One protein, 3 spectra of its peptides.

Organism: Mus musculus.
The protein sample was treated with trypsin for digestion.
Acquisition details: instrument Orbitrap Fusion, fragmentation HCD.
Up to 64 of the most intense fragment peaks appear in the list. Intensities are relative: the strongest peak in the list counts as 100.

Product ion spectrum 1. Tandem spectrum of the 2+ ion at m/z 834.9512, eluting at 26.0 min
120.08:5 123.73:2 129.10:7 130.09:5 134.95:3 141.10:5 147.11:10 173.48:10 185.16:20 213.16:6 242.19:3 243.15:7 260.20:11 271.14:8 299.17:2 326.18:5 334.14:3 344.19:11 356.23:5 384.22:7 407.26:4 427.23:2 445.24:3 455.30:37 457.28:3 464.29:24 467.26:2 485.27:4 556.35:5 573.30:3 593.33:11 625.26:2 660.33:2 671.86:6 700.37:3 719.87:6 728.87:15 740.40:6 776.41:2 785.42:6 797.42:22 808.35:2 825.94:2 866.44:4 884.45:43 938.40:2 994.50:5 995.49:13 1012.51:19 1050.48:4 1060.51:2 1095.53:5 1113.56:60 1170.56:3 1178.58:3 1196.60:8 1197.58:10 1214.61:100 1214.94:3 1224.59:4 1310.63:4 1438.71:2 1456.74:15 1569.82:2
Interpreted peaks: 120.08 [immonium F], 129.10 [y1-H2O], 130.09 [y1-NH3], 147.11 [y1], 185.16 [a2], 213.16 [b2], 242.19 [y2-H2O], 260.20 [y2], 326.18 [K(gg)T-H2O internal], 334.14 [GFE internal], 344.19 [K(gg)T internal], 356.23 [LK(gg) internal], 407.26 [y3], 427.23 [K(gg)TT-H2O internal], 445.24 [K(gg)TT internal], 455.30 [b3], 457.28 [LK(gg)T internal], 464.29 [y4], 556.35 [b4], 573.30 [K(gg)TTQ internal], 593.33 [y5], 719.87 [y12-H2O++], 728.87 [y12++], 740.40 [y6], 776.41 [y13-H2O++], 785.42 [y13++], 797.42 [y7], 866.44 [y8-H2O], 884.45 [y8], 994.50 [y9-H2O], 995.49 [y9-NH3], 1012.51 [y9], 1113.56 [y10], 1196.60 [y11-H2O], 1197.58 [y11-NH3], 1214.61 [y11], 1456.74 [y12], 1569.82 [y13]
Peptide call: VLK(gg)TTQSGFEGFLK
ID confidence: 99%
Not ruled out: -

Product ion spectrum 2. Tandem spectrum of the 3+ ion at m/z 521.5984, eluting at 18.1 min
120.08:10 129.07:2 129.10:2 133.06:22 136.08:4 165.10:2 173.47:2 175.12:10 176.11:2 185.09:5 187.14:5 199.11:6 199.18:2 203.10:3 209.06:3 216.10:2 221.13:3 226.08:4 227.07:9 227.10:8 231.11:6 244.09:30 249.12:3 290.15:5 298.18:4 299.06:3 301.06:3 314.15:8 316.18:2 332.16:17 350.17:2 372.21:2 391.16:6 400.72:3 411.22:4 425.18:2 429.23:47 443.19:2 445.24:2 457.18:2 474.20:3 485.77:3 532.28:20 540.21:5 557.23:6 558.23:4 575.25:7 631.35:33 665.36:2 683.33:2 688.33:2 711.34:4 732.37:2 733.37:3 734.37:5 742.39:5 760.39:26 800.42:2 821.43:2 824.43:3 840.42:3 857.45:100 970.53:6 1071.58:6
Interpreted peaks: 120.08 [immonium F], 175.12 [y1], 185.09 [TT-H2O internal], 199.11 [PE-CO internal], 203.10 [TT internal], 216.10 [a2], 221.13 [FT-CO internal], 226.08 [b2-H2O], 227.07 [b2-NH3], 227.10 [PE internal], 231.11 [FT-H2O internal], 244.09 [b2], 249.12 [FT internal], 290.15 [y2], 316.18 [y4++], 332.16 [FTT-H2O internal], 350.17 [FTT internal], 391.16 [b3], 429.23 [y6++], 474.20 [b4-H2O], 485.77 [y7++], 532.28 [y3], 575.25 [b5-H2O], 631.35 [y4], 683.33 [PEVK(gg)D internal], 688.33 [b6-H2O], 742.39 [y5-H2O], 760.39 [y5], 840.42 [y6-NH3], 857.45 [y6], 970.53 [y7], 1071.58 [y8]
Peptide call: DQFTTLPEVK(gg)DR
ID confidence: 99%
Not ruled out: -

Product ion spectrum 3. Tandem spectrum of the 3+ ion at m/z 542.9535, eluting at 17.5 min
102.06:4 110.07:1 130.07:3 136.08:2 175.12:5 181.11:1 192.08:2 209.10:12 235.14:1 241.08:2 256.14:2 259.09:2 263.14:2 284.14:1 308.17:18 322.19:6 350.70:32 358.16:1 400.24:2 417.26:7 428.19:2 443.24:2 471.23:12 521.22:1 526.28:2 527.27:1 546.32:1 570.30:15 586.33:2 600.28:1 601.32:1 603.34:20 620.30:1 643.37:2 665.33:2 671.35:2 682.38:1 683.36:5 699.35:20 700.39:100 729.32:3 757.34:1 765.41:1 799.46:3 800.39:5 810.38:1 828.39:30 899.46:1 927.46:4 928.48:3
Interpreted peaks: 102.06 [immonium E], 110.07 [immonium H], 136.08 [immonium Y], 175.12 [y1], 181.11 [a2], 209.10 [b2], 235.14 [VY-CO internal], 241.08 [EE-H2O internal], 256.14 [PW-CO internal], 259.09 [EE internal], 263.14 [VY internal], 284.14 [PW internal], 308.17 [b3], 350.70 [y4++], 358.16 [VEE internal], 400.24 [y5++], 417.26 [y2], 443.24 [a4], 471.23 [b4], 521.22 [YVEE internal], 526.28 [PWK(gg) internal], 570.30 [b5], 603.34 [y3], 671.35 [a6], 682.38 [y4-H2O], 683.36 [y4-NH3], 699.35 [b6], 700.39 [y4], 799.46 [y5], 800.39 [a7], 810.38 [b7-H2O], 828.39 [b7], 927.46 [b8]
Peptide call: AHVYVEEVPWK(gg)R
ID confidence: 99%
Not ruled out: -

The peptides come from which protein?
Uricase (Uox, P25688).

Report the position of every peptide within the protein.
AHVYVEEVPWKR (108-119), VLKTTQSGFEGFLK (162-175), DQFTTLPEVKDR (176-187).

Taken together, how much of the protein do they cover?
13% (38 of 303 residues).